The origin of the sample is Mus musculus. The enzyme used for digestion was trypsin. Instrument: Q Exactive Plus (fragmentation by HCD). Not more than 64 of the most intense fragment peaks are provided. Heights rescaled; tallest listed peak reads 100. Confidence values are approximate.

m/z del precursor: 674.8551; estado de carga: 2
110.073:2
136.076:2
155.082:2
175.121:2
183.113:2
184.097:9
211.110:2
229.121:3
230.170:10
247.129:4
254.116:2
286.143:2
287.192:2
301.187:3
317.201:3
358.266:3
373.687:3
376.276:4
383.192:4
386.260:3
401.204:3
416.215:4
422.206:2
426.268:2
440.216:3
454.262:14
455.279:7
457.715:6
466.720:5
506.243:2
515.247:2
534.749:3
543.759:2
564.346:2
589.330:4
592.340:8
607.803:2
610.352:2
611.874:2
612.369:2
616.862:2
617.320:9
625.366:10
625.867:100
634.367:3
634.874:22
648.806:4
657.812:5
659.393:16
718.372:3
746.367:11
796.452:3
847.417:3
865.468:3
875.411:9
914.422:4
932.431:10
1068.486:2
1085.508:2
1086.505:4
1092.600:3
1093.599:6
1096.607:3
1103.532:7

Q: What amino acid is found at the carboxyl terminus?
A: Lysine (K).

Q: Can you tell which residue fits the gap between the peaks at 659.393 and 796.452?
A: The match is histidine (H): gap 137.059, residue mass 137.059.

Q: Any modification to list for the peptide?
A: Yes, it has a TMT 6/10/11-plex tag on the N-terminus, phosphorylation on S3 and a TMT 6/10/11-plex tag on K8.

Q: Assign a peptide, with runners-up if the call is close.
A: [TMT6plex]-GVS[Phospho]HPGEK[TMT6plex]
Estimated confidence: 99%

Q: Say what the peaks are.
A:
- y(1), 376.276
- y(4), 659.393
- y(5), 796.452
- b(1), 287.192
- b(2), 386.260
- y(6)-H3PO4, 865.468
- b(3)-H3PO4, 455.279
- b(4)-H3PO4, 592.340
- a(2), 358.266
- parent-H3PO4^2+, 625.867
- imm. H, 110.073
- intact tag, 230.170

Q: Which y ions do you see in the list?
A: y1, y4 and y5.

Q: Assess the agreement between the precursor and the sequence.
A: A theoretical m/z of 674.8550 puts the error at +0.2 ppm.

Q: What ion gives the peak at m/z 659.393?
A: m/z 659.393 is identified as y(4), representing the last 4 residues (PGEK), charge 1+.